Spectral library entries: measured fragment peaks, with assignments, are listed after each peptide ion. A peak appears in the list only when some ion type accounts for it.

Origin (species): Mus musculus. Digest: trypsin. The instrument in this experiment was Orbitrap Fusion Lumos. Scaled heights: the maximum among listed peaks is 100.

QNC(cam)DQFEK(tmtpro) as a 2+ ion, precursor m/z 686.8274
120.081 11 F immonium
215.114 3 a2
225.098 37 b2-H2O
226.082 66 b2-NH3
243.109 26 b2
244.093 9 DQ internal
247.086 2 NC(cam)-CO internal
248.070 5 C(cam)D-CO internal
275.081 12 NC(cam) internal
276.065 25 C(cam)D internal
305.214 31 intact tag
385.129 12 b3-H2O
386.113 35 b3-NH3
404.124 15 C(cam)DQ internal
451.320 100 y1
500.156 34 b4-H2O
501.140 16 b4-NH3
518.167 7 b4
562.352 25 y2-H2O
580.363 77 y2
628.215 12 b5-H2O
629.199 2 b5-NH3
727.431 52 y3
775.282 4 b6-H2O
837.478 4 y4-H2O
838.463 19 y4-NH3
855.489 8 y4
904.326 4 b7-H2O
922.334 2 b7
970.516 7 y5
1130.547 3 y6
Confidence in the match: secure, 99%

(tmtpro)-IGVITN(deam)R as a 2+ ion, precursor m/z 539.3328
112.087 8 R-NH3 immonium
157.108 4 y1-H2O
158.092 18 y1-NH3
175.119 100 y1
270.180 8 GVI internal
272.135 25 y2-H2O
273.119 19 y2-NH3
290.146 55 y2
305.214 52 intact tag
374.167 13 y3-NH3
390.304 20 a1
391.194 12 y3
418.299 36 b1
475.320 31 b2
487.251 3 y4-NH3
504.278 6 y4
546.393 14 a3
574.388 46 b3
603.346 4 y5
659.477 4 a4
660.366 17 y6
687.472 15 b4
788.519 3 b5
Confidence in the match: secure, 99%

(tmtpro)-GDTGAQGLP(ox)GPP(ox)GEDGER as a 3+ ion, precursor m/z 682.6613
112.087 9 R-NH3 immonium
158.092 21 y1-NH3
175.119 82 y1
305.214 74 intact tag
361.183 57 y3
362.236 11 b1
388.164 16 y7²⁺
436.690 22 y8²⁺
476.209 10 y4
477.263 24 b2
512.198 10 PP(ox)GED internal
578.310 10 b3
617.319 8 b4-H2O
635.332 83 b4
662.274 12 y6
678.374 17 a5
706.370 52 b5
775.321 58 y7
834.427 20 b6
872.373 14 y8
891.449 45 b7
929.397 12 y9
1042.443 100 y10
Confidence in the match: probable, 90%